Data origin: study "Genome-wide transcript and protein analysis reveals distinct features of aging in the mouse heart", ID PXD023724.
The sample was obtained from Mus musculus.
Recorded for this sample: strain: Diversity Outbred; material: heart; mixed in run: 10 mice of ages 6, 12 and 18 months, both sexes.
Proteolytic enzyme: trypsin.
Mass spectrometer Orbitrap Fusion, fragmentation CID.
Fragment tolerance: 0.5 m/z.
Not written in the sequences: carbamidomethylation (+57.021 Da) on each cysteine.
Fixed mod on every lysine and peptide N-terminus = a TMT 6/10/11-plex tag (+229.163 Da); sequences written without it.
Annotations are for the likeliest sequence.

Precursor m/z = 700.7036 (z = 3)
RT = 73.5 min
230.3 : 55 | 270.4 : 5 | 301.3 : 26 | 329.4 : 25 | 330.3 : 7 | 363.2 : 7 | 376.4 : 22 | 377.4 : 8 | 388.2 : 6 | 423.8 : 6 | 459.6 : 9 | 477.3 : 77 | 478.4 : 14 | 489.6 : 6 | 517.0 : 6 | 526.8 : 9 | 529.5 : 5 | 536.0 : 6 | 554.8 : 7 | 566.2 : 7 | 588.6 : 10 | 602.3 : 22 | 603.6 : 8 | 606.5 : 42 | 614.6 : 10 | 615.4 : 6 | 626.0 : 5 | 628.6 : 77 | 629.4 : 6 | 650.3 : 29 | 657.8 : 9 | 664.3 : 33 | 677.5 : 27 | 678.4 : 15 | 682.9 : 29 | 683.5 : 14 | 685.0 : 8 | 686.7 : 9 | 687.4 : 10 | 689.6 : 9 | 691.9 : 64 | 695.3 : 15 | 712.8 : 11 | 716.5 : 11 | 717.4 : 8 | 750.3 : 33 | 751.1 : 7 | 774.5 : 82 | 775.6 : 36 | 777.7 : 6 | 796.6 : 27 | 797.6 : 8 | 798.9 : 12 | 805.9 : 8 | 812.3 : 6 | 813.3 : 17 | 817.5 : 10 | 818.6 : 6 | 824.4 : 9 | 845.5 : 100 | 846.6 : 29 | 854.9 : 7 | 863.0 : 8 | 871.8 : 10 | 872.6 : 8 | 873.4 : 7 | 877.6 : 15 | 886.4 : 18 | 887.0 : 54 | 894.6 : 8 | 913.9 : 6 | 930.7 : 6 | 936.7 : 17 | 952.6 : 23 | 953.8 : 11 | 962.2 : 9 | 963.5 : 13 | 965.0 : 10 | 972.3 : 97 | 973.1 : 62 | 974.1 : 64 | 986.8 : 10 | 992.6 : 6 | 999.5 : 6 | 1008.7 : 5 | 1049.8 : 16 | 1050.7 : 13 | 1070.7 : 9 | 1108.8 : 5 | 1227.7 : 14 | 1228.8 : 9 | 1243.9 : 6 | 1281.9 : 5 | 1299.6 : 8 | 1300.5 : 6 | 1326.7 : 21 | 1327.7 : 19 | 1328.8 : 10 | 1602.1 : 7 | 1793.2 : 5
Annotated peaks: none
Proposed sequence: none found